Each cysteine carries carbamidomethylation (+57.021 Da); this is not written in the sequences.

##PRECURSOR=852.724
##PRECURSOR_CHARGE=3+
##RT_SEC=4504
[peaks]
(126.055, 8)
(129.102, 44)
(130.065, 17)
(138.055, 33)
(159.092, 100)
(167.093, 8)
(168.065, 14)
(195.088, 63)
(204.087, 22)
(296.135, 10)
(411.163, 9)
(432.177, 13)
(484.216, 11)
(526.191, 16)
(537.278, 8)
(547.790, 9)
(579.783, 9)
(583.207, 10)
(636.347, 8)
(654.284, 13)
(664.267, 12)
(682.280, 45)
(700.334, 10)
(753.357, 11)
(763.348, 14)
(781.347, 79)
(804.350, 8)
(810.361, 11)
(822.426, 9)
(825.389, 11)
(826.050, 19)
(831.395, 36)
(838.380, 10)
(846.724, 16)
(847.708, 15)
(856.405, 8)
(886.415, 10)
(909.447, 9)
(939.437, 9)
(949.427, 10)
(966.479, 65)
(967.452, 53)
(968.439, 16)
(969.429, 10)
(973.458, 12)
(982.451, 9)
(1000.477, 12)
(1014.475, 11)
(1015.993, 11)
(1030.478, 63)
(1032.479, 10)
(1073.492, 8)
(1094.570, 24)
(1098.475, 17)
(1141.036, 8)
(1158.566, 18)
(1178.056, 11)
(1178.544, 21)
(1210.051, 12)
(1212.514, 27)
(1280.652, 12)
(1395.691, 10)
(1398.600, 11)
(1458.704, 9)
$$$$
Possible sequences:
#1 HGTDDGVVWMNWKGSWYSM(ox)RK, confident
Calculated monoisotopic mass: 2555.1474 Da; Share of listed intensity explained: 70%; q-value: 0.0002; Source protein: Fibrinogen beta chain (FGB, P02675); Precursor neutral mass: 2555.150 Da; Order taken from the database: S18-K21
Fragment assignments: 537.278: y4 | 700.334: y5 +Y | 886.415: y6 +W | 973.458: y7 +S | 1030.478: y8 +G | 1158.566: y9 +K | 579.783: y9^2 | 1458.704: y11 +NW | 1015.993: y16^2 | 1073.492: y17^2 +D | 1210.051: y20^2 +GTD | 195.088: b2 +HG | 296.135: b3 +T | 411.163: b4 +D | 526.191: b5 +D | 583.207: b6 +G | 682.280: b7 +V | 781.347: b8 +V | 484.216: b9^2 +W | 1098.475: b10 +M | 1212.514: b11 +N | 1398.600: b12 +W | 129.102: y1-H2O | 636.347: y5-CH4SO | 822.426: y6-CH4SO | 966.479: y8-CH4SO | 1094.570: y9-CH4SO | 547.790: y9-CH4SO^2 | 1280.652: y10-CH4SO | 1178.056: y20-CH4SO^2 | 664.267: b7-H2O | 763.348: b8-H2O | 949.427: b9-H2O | 167.093: a2 | 654.284: a7 | 753.357: a8 | 831.395: parent-CH4SO^3 | 846.724: parent-H2O^3 | 159.092: Imm-W

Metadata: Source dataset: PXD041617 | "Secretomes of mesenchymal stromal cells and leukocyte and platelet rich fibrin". The biological material was derived from Homo sapiens. Sample conditions: material: L-PRF conditioned medium; extract: conditioned medium, 3 kDa ultrafiltration. The proteins were cleaved with trypsin. How were the spectra acquired? On LTQ Orbitrap Elite, using HCD.